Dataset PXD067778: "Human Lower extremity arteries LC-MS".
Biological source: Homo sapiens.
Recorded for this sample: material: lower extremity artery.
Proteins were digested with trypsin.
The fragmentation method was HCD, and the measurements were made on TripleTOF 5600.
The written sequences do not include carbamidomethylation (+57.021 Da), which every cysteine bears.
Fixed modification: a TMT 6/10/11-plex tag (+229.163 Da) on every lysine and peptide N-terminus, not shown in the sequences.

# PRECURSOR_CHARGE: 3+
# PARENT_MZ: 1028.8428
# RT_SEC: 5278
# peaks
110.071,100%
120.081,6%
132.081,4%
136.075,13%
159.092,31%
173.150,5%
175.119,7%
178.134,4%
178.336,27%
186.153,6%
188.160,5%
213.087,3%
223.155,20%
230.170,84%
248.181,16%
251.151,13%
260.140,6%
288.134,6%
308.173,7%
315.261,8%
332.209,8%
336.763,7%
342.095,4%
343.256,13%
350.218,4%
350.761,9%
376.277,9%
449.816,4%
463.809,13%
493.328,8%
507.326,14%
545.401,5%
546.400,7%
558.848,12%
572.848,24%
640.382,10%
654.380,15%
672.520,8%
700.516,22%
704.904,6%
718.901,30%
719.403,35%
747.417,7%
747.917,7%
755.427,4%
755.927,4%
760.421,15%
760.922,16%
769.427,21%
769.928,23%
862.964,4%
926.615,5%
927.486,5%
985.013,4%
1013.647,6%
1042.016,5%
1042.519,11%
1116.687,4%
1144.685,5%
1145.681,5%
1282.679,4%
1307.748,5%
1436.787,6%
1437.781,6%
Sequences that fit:
- LKPESMYETWEDDMDGIHIVAF (confidence 90%)
PTMs: only the fixed ones; Molecular formula: C134[13C]8H212N28[15N]2O42S2; Calculated monoisotopic mass: 3083.5026 Da; Mass error: +1.3 ppm; Explained intensity: 76%; Cleavages seen: 10 of 21; Source protein: Calsequestrin-1 (CASQ1, P31415); Position in protein: 267-288; Organism: Homo sapiens; Neutral mass: 3083.507 Da
Fragment annotation:
  110.071 immonium H
  120.081 immonium F
  136.075 immonium Y
  159.092 immonium W
  223.155 int(IH-CO)
  230.170 tag ion
  251.151 int(IH)
  260.140 int(TW-CO)
  288.134 int(TW)
  308.173 int(GIH)
  315.261 a1
  343.256 b1
  350.218 y6++
  350.761 b2++
  463.809 b4++
  507.326 b5++
  572.848 b6++
  654.380 b7++
  672.520 a2
  700.516 b2
  718.901 b8++
  719.403 b8++ M+1
  760.421 b9-H2O++
  760.922 b9-H2O++ M+1
  769.427 b9++
  769.928 b9++ M+1
  926.615 b4
  1013.647 b5
  1042.016 b13++
  1042.519 b13++ M+1
  1116.687 a6
  1144.685 b6
  1145.681 b6 M+1
  1307.748 b7
  1436.787 b8
  1437.781 b8 M+1